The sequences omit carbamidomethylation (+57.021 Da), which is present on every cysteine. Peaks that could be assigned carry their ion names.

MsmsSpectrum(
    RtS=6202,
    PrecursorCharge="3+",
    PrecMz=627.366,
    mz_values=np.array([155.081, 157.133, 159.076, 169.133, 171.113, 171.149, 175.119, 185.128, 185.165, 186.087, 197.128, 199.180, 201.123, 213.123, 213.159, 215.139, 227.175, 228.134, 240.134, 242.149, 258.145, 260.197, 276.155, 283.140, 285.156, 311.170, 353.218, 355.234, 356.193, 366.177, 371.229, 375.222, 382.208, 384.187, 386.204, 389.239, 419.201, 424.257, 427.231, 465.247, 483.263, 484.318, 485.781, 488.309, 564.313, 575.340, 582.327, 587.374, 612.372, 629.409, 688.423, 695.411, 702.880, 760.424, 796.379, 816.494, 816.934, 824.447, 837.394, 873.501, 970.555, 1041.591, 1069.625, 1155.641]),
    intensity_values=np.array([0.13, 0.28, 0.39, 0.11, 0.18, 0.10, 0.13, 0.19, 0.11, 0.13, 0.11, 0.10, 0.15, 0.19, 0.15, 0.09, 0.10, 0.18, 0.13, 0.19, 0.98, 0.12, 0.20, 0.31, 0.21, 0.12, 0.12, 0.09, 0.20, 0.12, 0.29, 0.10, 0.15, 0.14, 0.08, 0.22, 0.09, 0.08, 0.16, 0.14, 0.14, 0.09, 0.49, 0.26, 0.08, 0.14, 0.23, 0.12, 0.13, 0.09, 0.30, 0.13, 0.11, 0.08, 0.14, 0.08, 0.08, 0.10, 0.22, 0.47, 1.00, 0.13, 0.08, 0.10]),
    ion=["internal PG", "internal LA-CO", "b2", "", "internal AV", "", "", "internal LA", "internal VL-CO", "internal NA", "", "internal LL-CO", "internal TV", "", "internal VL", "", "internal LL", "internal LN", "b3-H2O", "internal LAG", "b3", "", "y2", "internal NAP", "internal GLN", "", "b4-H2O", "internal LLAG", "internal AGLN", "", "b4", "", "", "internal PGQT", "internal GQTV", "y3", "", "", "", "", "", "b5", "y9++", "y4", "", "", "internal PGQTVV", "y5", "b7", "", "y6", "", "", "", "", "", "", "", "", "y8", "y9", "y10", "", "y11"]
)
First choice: SAVLLAGLNAPGQTVVIEK (prob. 99%)
Chemical formula: C84H146N22O26 | Matched intensity: 72% | Bonds covered: 14 of 18 | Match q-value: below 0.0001 | Taxon: Ruegeria pomeroyi

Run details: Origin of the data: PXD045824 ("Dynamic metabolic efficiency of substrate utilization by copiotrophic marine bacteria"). The study's record names Alteromonas macleodii and Ruegeria pomeroyi DSS-3. The sample: strain: DSS-3; material: cells; medium: acetate. Protein digestion was performed with trypsin. Source instrument: Orbitrap Fusion.